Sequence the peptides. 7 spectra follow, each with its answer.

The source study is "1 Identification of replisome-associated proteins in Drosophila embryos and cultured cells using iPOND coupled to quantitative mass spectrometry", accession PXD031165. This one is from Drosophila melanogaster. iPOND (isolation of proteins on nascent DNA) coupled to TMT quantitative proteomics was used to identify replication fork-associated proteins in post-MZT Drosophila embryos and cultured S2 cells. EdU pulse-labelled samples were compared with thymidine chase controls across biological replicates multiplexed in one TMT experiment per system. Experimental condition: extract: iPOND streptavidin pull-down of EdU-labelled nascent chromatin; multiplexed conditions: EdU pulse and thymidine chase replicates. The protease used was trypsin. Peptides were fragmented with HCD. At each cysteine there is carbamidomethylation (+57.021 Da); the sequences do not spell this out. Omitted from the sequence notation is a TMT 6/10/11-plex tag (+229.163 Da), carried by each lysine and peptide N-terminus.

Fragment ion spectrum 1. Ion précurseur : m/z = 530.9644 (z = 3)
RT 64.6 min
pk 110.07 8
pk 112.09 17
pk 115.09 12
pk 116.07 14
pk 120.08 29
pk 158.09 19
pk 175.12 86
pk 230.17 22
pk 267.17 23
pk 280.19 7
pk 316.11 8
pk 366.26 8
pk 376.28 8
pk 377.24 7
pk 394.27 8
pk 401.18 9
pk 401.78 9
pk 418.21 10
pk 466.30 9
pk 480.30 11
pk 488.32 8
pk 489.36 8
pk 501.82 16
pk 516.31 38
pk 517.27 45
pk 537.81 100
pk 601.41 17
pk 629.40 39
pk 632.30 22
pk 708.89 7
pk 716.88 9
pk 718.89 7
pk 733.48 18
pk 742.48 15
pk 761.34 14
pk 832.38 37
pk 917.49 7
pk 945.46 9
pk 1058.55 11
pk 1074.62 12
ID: FRLIAEDVQDR 99%
Molecular formula: C67[13C]4H116N19[15N]O21
Precursor error: -0.9 ppm
Bonds covered: 9 of 10
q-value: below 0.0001
Fragment annotation:
pk 110.07 8 [none]
pk 112.09 17 [imm R-NH3]
pk 115.09 12 [none]
pk 116.07 14 [none]
pk 120.08 29 [imm F]
pk 158.09 19 [y1-NH3]
pk 175.12 86 [y1]
pk 230.17 22 [whole tag]
pk 267.17 23 [b2^2+]
pk 280.19 7 [none]
pk 316.11 8 [int(AED)]
pk 366.26 8 [none]
pk 376.28 8 [none]
pk 377.24 7 [b1]
pk 394.27 8 [none]
pk 401.18 9 [y3-NH3]
pk 401.78 9 [none]
pk 418.21 10 [y3]
pk 466.30 9 [none]
pk 480.30 11 [b6^2+]
pk 488.32 8 [none]
pk 489.36 8 [none]
pk 501.82 16 [none]
pk 516.31 38 [b2-NH3]
pk 517.27 45 [y4]
pk 537.81 100 [b7^2+]
pk 601.41 17 [none]
pk 629.40 39 [b3-NH3]
pk 632.30 22 [y5]
pk 708.89 7 [b10^2+]
pk 716.88 9 [none]
pk 718.89 7 [none]
pk 733.48 18 [none]
pk 742.48 15 [b4-NH3]
pk 761.34 14 [y6]
pk 832.38 37 [y7]
pk 917.49 7 [none]
pk 945.46 9 [y8]
pk 1058.55 11 [y9]
pk 1074.62 12 [b7]

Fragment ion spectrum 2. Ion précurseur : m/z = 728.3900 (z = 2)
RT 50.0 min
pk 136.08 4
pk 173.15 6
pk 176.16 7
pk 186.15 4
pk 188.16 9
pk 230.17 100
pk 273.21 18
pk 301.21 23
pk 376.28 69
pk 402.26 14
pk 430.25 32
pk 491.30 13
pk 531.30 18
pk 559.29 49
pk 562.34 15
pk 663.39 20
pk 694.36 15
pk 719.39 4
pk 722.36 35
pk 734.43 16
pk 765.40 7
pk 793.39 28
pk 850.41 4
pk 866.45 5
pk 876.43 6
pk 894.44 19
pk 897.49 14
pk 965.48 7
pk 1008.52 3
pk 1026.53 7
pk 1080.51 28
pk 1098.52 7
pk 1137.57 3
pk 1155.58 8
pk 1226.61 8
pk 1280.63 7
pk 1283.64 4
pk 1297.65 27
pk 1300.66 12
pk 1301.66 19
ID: AEEYATADK 99%
Molecular formula: C58[13C]8H104N12[15N]2O22
Precursor error: -0.3 ppm
Bonds covered: 8 of 8
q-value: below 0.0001
Fragment annotation:
pk 136.08 4 [imm Y]
pk 173.15 6 [none]
pk 176.16 7 [none]
pk 186.15 4 [none]
pk 188.16 9 [none]
pk 230.17 100 [whole tag]
pk 273.21 18 [a1]
pk 301.21 23 [b1]
pk 376.28 69 [y1]
pk 402.26 14 [a2]
pk 430.25 32 [b2]
pk 491.30 13 [y2]
pk 531.30 18 [a3]
pk 559.29 49 [b3]
pk 562.34 15 [y3]
pk 663.39 20 [y4]
pk 694.36 15 [a4]
pk 719.39 4 [precursor-H2O^2+]
pk 722.36 35 [b4]
pk 734.43 16 [y5]
pk 765.40 7 [a5]
pk 793.39 28 [b5]
pk 850.41 4 [none]
pk 866.45 5 [a6]
pk 876.43 6 [b6-H2O]
pk 894.44 19 [b6]
pk 897.49 14 [y6]
pk 965.48 7 [b7]
pk 1008.52 3 [y7-H2O]
pk 1026.53 7 [y7]
pk 1080.51 28 [b8]
pk 1098.52 7 [none]
pk 1137.57 3 [y8-H2O]
pk 1155.58 8 [y8]
pk 1226.61 8 [none]
pk 1280.63 7 [none]
pk 1283.64 4 [none]
pk 1297.65 27 [none]
pk 1300.66 12 [none]
pk 1301.66 19 [none]

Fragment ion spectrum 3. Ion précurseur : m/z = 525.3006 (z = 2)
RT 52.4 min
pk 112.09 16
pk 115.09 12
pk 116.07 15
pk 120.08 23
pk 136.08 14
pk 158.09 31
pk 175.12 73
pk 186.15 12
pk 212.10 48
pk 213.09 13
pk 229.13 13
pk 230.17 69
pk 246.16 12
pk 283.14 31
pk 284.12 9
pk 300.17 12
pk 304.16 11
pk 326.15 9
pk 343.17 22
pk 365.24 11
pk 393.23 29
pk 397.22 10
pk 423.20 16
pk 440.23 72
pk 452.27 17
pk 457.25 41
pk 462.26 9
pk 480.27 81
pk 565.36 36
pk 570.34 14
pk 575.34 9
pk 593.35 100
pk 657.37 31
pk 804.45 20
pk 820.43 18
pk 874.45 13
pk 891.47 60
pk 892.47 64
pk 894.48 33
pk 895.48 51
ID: YSLPNAR 99%
Molecular formula: C44[13C]4H77N12[15N]O13
Precursor error: -0.2 ppm
Bonds covered: 5 of 6
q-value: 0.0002
Fragment annotation:
pk 112.09 16 [imm R-NH3]
pk 115.09 12 [none]
pk 116.07 15 [none]
pk 120.08 23 [none]
pk 136.08 14 [imm Y]
pk 158.09 31 [y1-NH3]
pk 175.12 73 [y1]
pk 186.15 12 [none]
pk 212.10 48 [int(PN)]
pk 213.09 13 [none]
pk 229.13 13 [y4^2+]
pk 230.17 69 [whole tag]
pk 246.16 12 [y2]
pk 283.14 31 [int(PNA)]
pk 284.12 9 [none]
pk 300.17 12 [none]
pk 304.16 11 [none]
pk 326.15 9 [none]
pk 343.17 22 [y3-NH3]
pk 365.24 11 [a1]
pk 393.23 29 [b1]
pk 397.22 10 [none]
pk 423.20 16 [none]
pk 440.23 72 [y4-NH3]
pk 452.27 17 [a2]
pk 457.25 41 [y4]
pk 462.26 9 [b2-H2O]
pk 480.27 81 [b2]
pk 565.36 36 [a3]
pk 570.34 14 [y5]
pk 575.34 9 [b3-H2O]
pk 593.35 100 [b3]
pk 657.37 31 [y6]
pk 804.45 20 [b5]
pk 820.43 18 [none]
pk 874.45 13 [none]
pk 891.47 60 [none]
pk 892.47 64 [none]
pk 894.48 33 [none]
pk 895.48 51 [none]

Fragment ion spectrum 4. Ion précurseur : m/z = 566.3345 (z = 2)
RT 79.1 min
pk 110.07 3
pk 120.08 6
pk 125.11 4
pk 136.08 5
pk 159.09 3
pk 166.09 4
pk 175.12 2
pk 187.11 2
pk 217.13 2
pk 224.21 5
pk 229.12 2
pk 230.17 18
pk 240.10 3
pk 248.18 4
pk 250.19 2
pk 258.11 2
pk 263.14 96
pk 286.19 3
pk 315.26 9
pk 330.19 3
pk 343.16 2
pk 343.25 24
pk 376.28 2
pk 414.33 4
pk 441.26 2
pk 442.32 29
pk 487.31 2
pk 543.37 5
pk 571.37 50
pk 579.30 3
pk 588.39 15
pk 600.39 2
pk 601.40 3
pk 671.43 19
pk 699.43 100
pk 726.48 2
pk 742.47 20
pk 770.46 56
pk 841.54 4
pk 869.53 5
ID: LVEQAVPF 99%
Molecular formula: C51[13C]4H87N10[15N]O14
Precursor error: +0.5 ppm
Bonds covered: 7 of 7
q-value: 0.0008
Fragment annotation:
pk 110.07 3 [none]
pk 120.08 6 [imm F]
pk 125.11 4 [none]
pk 136.08 5 [none]
pk 159.09 3 [none]
pk 166.09 4 [y1]
pk 175.12 2 [none]
pk 187.11 2 [none]
pk 217.13 2 [none]
pk 224.21 5 [none]
pk 229.12 2 [int(VE)]
pk 230.17 18 [whole tag]
pk 240.10 3 [int(EQ-H2O)]
pk 248.18 4 [none]
pk 250.19 2 [none]
pk 258.11 2 [int(EQ)]
pk 263.14 96 [y2]
pk 286.19 3 [none]
pk 315.26 9 [a1]
pk 330.19 3 [none]
pk 343.16 2 [none]
pk 343.25 24 [b1]
pk 376.28 2 [none]
pk 414.33 4 [a2]
pk 441.26 2 [none]
pk 442.32 29 [b2]
pk 487.31 2 [none]
pk 543.37 5 [a3]
pk 571.37 50 [b3]
pk 579.30 3 [none]
pk 588.39 15 [none]
pk 600.39 2 [none]
pk 601.40 3 [none]
pk 671.43 19 [a4]
pk 699.43 100 [b4]
pk 726.48 2 [none]
pk 742.47 20 [a5]
pk 770.46 56 [b5]
pk 841.54 4 [a6]
pk 869.53 5 [b6]

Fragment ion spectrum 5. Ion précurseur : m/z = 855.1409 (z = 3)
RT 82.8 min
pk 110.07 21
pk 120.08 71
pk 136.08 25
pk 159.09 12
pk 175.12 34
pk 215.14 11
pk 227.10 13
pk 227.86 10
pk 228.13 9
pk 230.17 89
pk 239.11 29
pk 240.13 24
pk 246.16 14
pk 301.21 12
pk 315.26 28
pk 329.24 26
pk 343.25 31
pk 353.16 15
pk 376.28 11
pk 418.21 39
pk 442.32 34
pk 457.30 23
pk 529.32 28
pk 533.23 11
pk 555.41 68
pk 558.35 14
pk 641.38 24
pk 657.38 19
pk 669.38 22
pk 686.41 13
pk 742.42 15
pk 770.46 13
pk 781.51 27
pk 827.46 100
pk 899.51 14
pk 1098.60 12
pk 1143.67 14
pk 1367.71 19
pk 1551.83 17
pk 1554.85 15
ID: ALDQLEAQVYILSKDEGGR 99%
Molecular formula: C107[13C]8H189N27[15N]2O36
Precursor error: -2.0 ppm
Bonds covered: 9 of 18
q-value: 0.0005
Fragment annotation:
pk 110.07 21 [none]
pk 120.08 71 [none]
pk 136.08 25 [imm Y]
pk 159.09 12 [none]
pk 175.12 34 [y1]
pk 215.14 11 [none]
pk 227.10 13 [none]
pk 227.86 10 [none]
pk 228.13 9 [none]
pk 230.17 89 [whole tag]
pk 239.11 29 [none]
pk 240.13 24 [none]
pk 246.16 14 [none]
pk 301.21 12 [b1]
pk 315.26 28 [none]
pk 329.24 26 [none]
pk 343.25 31 [none]
pk 353.16 15 [none]
pk 376.28 11 [none]
pk 418.21 39 [y4]
pk 442.32 34 [none]
pk 457.30 23 [none]
pk 529.32 28 [b3]
pk 533.23 11 [y5]
pk 555.41 68 [none]
pk 558.35 14 [none]
pk 641.38 24 [none]
pk 657.38 19 [b4]
pk 669.38 22 [none]
pk 686.41 13 [none]
pk 742.42 15 [none]
pk 770.46 13 [b5]
pk 781.51 27 [none]
pk 827.46 100 [none]
pk 899.51 14 [b6]
pk 1098.60 12 [b8]
pk 1143.67 14 [none]
pk 1367.71 19 [none]
pk 1551.83 17 [none]
pk 1554.85 15 [none]

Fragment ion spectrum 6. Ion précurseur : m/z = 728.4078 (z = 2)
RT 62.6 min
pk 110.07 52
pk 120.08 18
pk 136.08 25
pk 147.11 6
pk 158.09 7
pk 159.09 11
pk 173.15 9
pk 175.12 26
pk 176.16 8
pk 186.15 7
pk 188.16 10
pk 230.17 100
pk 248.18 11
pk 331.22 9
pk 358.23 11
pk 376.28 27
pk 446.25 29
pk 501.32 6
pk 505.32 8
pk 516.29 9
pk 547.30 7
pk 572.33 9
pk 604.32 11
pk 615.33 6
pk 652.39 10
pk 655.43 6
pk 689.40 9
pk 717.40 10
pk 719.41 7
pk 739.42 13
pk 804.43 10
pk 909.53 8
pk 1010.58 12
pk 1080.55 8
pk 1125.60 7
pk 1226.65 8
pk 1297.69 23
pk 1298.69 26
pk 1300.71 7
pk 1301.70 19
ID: TDTGLSFEK 99%
Molecular formula: C59[13C]8H108N12[15N]2O21
Precursor error: -0.8 ppm
Bonds covered: 8 of 8
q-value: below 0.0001
Fragment annotation:
pk 110.07 52 [none]
pk 120.08 18 [imm F]
pk 136.08 25 [none]
pk 147.11 6 [none]
pk 158.09 7 [none]
pk 159.09 11 [none]
pk 173.15 9 [none]
pk 175.12 26 [none]
pk 176.16 8 [none]
pk 186.15 7 [none]
pk 188.16 10 [none]
pk 230.17 100 [whole tag]
pk 248.18 11 [none]
pk 331.22 9 [b1]
pk 358.23 11 [none]
pk 376.28 27 [y1]
pk 446.25 29 [b2]
pk 501.32 6 [none]
pk 505.32 8 [y2]
pk 516.29 9 [none]
pk 547.30 7 [b3]
pk 572.33 9 [none]
pk 604.32 11 [b4]
pk 615.33 6 [none]
pk 652.39 10 [y3]
pk 655.43 6 [none]
pk 689.40 9 [a5]
pk 717.40 10 [b5]
pk 719.41 7 [precursor-H2O^2+]
pk 739.42 13 [y4]
pk 804.43 10 [b6]
pk 909.53 8 [y6]
pk 1010.58 12 [y7]
pk 1080.55 8 [b8]
pk 1125.60 7 [y8]
pk 1226.65 8 [none]
pk 1297.69 23 [none]
pk 1298.69 26 [none]
pk 1300.71 7 [none]
pk 1301.70 19 [none]

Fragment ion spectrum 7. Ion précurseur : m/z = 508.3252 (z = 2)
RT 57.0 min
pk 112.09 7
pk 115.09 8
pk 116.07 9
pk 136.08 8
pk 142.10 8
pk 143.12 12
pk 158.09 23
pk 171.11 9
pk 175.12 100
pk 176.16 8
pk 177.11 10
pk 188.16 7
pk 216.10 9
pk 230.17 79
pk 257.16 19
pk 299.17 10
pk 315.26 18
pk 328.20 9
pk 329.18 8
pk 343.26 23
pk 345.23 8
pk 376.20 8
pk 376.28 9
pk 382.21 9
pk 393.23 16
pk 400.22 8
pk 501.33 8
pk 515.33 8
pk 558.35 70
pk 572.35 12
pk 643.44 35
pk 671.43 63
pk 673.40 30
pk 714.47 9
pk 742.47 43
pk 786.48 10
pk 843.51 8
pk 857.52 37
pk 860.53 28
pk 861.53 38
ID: LTGGLAVR 99%
Molecular formula: C42[13C]4H83N12[15N]O12
Precursor error: -3.0 ppm
Bonds covered: 7 of 7
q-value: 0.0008
Fragment annotation:
pk 112.09 7 [imm R-NH3]
pk 115.09 8 [none]
pk 116.07 9 [none]
pk 136.08 8 [none]
pk 142.10 8 [none]
pk 143.12 12 [int(GL-CO)]
pk 158.09 23 [y1-NH3]
pk 171.11 9 [int(GL)]
pk 175.12 100 [y1]
pk 176.16 8 [none]
pk 177.11 10 [none]
pk 188.16 7 [none]
pk 216.10 9 [int(TGG)]
pk 230.17 79 [whole tag]
pk 257.16 19 [y2-NH3]
pk 299.17 10 [int(GGLA)]
pk 315.26 18 [a1]
pk 328.20 9 [y3-NH3]
pk 329.18 8 [int(TGGL)]
pk 343.26 23 [b1]
pk 345.23 8 [y3]
pk 376.20 8 [none]
pk 376.28 9 [none]
pk 382.21 9 [none]
pk 393.23 16 [none]
pk 400.22 8 [none]
pk 501.33 8 [b3]
pk 515.33 8 [y5]
pk 558.35 70 [b4]
pk 572.35 12 [y6]
pk 643.44 35 [a5]
pk 671.43 63 [b5]
pk 673.40 30 [y7]
pk 714.47 9 [a6]
pk 742.47 43 [b6]
pk 786.48 10 [none]
pk 843.51 8 [none]
pk 857.52 37 [none]
pk 860.53 28 [none]
pk 861.53 38 [none]